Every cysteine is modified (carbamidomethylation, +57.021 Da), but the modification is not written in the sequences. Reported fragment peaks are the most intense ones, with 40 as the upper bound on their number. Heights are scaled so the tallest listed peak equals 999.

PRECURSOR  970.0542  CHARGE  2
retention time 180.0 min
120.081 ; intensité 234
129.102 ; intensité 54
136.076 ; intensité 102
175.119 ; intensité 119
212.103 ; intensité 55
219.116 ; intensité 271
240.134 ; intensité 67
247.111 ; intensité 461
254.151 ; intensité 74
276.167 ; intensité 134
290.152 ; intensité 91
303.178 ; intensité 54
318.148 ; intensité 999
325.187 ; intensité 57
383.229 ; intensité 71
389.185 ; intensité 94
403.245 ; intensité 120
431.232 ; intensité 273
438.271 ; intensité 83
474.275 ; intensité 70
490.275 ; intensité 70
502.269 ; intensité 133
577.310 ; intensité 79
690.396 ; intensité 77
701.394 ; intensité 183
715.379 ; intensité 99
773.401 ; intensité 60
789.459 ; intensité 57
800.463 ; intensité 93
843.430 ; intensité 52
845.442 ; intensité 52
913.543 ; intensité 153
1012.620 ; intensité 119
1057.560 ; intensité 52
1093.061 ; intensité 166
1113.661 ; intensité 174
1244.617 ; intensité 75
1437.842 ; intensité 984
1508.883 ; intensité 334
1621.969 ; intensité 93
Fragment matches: y1 at 175.119 | y3 at 303.178 | y7 at 701.394 | y8 at 800.463 | y9 at 913.543 | y10 at 1012.620 | y11 at 1113.661 | y14 at 1437.842 | y15 at 1508.883 | y16 at 1621.969 | b2 at 247.111 | b3 at 318.148 | b4 at 431.232 | b5 at 502.269 | b3-CH4SO at 254.151 | b5-CH4SO at 438.271 | a2 at 219.116 | a3 at 290.152 | a5 at 474.275 | PN internal at 212.103 | PNL internal at 325.187
Call: M[Oxidation]VAIAPNLTVLVGELVGAR
How sure: firm
Alternative assignments: n/a
Modified residues: oxidation on M1
Theoretical neutral mass: 1938.0972 Da
Precursor mass error: -1.7 ppm
Backbone bonds with an ion: 11 of 18
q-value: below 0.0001
Precursor neutral mass: 1938.094 Da
Stretches of unproven order: M1-V2, P6-L8, G13-V16, G17-A18

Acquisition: Source organism: Dreissena rostriformis bugensis. Sample conditions: material: digestive gland. The proteins underwent trypsin digestion. Acquisition instrument: Q Exactive HF-X.